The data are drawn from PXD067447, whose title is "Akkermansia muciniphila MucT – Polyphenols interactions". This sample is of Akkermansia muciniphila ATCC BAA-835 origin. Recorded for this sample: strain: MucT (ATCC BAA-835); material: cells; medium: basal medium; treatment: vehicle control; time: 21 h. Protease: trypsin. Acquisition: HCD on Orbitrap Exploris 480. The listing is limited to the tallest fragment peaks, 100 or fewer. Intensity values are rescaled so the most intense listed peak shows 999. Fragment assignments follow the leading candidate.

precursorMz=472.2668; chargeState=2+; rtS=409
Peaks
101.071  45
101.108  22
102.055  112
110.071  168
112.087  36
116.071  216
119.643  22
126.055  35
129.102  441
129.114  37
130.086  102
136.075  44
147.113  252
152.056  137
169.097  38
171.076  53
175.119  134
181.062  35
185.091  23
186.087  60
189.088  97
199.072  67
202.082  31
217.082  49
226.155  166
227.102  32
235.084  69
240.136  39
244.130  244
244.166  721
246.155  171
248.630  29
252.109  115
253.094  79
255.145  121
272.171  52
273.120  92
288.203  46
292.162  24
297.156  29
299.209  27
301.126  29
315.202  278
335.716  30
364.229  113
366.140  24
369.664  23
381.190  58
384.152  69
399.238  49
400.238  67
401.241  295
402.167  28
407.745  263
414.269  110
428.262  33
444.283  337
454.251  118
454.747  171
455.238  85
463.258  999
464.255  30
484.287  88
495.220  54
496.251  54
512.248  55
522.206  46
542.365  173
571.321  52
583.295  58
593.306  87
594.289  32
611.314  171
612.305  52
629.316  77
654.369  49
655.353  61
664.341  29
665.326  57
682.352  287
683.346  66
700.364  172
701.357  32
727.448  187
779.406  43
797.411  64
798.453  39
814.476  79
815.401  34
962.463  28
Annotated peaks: 147.113 y1 +K, 244.166 y2 +P, 315.202 y3 +A, 414.269 y4 +V, 542.365 y5 +K, 335.716 y6++ +Q, 727.448 y7 +G, 364.229 y7++, 814.476 y8 +S, 407.745 y8++, 217.082 b2 +ES, 402.167 b4 +GQ, 629.316 b6 +KV, 700.364 b7 +A, 797.411 b8 +P, 129.102 y1-H2O, 130.086 y1-NH3, 226.155 y2-H2O, 199.072 b2-H2O, 384.152 b4-H2O, 512.248 b5-H2O, 611.314 b6-H2O, 612.305 b6-NH3, 682.352 b7-H2O, 683.346 b7-NH3, 779.406 b8-H2O, 102.055 a1, 189.088 a2, 463.258 precursor-H2O++, 169.097 internal AP, 186.087 internal GQ, 273.120 internal SGQ, 299.209 internal KVA, 101.071 immonium Q, 101.108 immonium K
Putative IDs: {"ESGQKVAPK": "99%"}
Chemical formula: C40H70N12O14 | Theoretical neutral mass: 942.5134 Da | Error: +5.9 ppm | Bonds covered: 8 of 8 | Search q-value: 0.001 | From protein: Large ribosomal subunit protein uL2 (rplB, B2UMT7) | Neutral mass: 942.519 Da | Cleavage: one end was not made by the enzyme | Residues whose order the peaks leave open: none